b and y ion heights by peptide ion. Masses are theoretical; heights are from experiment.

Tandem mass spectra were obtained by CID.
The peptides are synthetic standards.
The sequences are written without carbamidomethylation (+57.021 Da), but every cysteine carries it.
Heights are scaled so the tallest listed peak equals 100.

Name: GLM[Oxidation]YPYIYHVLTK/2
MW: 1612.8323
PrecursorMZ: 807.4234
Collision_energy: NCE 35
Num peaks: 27
248.160 2 y2
318.148 12 b3
361.245 5 y3
437.263 1 y7^2
460.313 4 y4
481.212 4 b4
567.321 7 y9^2
578.264 2 b5
597.372 9 y5
627.305 1 b10^2
648.853 9 y10^2
722.371 40 y11^2
734.371 3 b12^2
741.328 3 b6
760.435 19 y6
778.913 13 y12^2
854.412 7 b7
873.519 7 y7
1017.475 5 b8
1036.583 8 y8
1133.635 100 y9
1154.534 4 b9
1253.602 7 b10
1296.699 27 y10
1366.686 6 b11
1443.734 1 y11
1467.734 3 b12

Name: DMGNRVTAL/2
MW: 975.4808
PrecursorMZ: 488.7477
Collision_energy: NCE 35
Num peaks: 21
203.139 26 y2
247.075 13 b2
280.182 1 y5^2
304.096 15 b3
304.187 15 y3
337.158 1 b6^2
337.203 1 y6^2
365.714 9 y7^2
387.682 4 b7^2
403.255 9 y4
418.139 3 b4
423.200 100 b8^2
431.234 6 y8^2
559.356 7 y5
574.240 9 b5
673.309 33 b6
673.399 33 y6
730.421 55 y7
774.356 44 b7
845.393 34 b8
861.461 1 y8

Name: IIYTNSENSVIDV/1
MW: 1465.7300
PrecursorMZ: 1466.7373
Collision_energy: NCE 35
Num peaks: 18
445.266 1 y4
491.286 1 b4
532.298 1 y5
605.329 3 b5
646.341 2 y6
692.361 5 b6
775.383 3 y7
821.404 10 b7
862.415 5 y8
935.447 12 b8
976.458 5 y9
1022.479 21 b9
1077.506 8 y10
1121.547 86 b10
1234.631 100 b11
1240.569 28 y11
1349.658 53 b12
1353.653 2 y12

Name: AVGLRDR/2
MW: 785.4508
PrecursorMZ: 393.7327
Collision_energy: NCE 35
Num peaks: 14
171.113 14 b2
175.119 79 y1
228.134 8 b3
249.163 4 b5^2
280.169 4 y4^2
290.146 6 y2
308.680 30 y5^2
341.218 6 b4
358.214 10 y6^2
446.247 2 y3
497.319 16 b5
559.331 15 y4
612.346 100 b6
616.353 17 y5

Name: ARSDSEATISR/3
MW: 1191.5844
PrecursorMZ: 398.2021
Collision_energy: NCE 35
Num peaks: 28
158.092 1 b3^2
175.119 10 y1
188.121 5 y3^2
215.606 3 b4^2
228.146 3 b2
238.645 26 y4^2
259.122 7 b5^2
262.151 65 y2
274.164 32 y5^2
315.178 38 b3
323.643 38 b6^2
338.685 3 y6^2
359.162 88 b7^2
375.235 60 y3
382.201 13 y7^2
409.686 100 b8^2
430.204 22 b4
466.228 56 b9^2
476.283 78 y4
483.230 1 y9^2
509.744 12 b10^2
517.237 32 b5
547.320 87 y5
561.281 1 y10^2
646.279 53 b6
676.362 1 y6
717.316 23 b7
818.364 6 b8